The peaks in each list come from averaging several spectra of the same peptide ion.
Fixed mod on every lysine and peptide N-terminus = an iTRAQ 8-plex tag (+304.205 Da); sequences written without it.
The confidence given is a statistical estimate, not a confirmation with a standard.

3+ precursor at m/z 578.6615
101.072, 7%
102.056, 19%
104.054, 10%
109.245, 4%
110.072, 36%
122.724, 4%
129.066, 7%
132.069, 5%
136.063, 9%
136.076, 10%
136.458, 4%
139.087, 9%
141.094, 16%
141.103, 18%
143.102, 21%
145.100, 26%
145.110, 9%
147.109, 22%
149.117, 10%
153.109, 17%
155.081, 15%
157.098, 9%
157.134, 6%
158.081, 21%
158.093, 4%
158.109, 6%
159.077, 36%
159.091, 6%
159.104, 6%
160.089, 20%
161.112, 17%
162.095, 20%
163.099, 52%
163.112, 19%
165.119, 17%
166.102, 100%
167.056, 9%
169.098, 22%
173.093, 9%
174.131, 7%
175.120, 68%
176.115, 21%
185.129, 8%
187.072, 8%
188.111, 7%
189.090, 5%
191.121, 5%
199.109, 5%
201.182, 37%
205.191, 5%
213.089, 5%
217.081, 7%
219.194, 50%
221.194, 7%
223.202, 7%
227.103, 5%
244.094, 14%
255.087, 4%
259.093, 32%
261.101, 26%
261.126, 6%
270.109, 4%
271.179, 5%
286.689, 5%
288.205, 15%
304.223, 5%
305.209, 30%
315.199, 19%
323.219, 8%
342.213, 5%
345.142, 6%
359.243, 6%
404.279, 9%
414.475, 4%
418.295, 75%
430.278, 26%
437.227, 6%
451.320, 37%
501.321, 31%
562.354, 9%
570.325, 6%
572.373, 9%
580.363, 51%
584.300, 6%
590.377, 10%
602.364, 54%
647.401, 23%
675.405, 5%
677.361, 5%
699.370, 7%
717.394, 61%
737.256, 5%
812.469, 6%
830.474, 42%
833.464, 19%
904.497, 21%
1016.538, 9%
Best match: LATGAN[Deamidated]ALDTAAAIR (99%)
Calculated monoisotopic mass: 1732.9626 Da
Intensity explained: 33%
Cleavages seen: 13 of 14
Protein's organism: Escherichia coli
Explained peaks:
| m/z | ion |
|---|---|
| 158.09 | y1-NH3 |
| 175.12 | y1 |
| 244.09 | internal-GAN[Deamidated] |
| 271.18 | y2-NH3 |
| 288.21 | y2 |
| 305.21 | tag ion |
| 342.21 | y3-NH3 |
| 345.14 | internal-TGAN[Deamidated] |
| 359.24 | y3 |
| 418.30 | b1 |
| 430.28 | y4 |
| 501.32 | y5 |
| 572.37 | b3-H2O |
| 590.38 | b3 |
| 602.36 | y6 |
| 647.40 | b4 |
| 699.37 | y7-H2O |
| 717.39 | y7 |
| 812.47 | y8-H2O |
| 830.47 | y8 |
| 833.46 | b6 |
| 904.50 | b7 |
| 1016.54 | y10 |

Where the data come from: Biological source: Escherichia coli. The spectra were recorded with HCD fragmentation.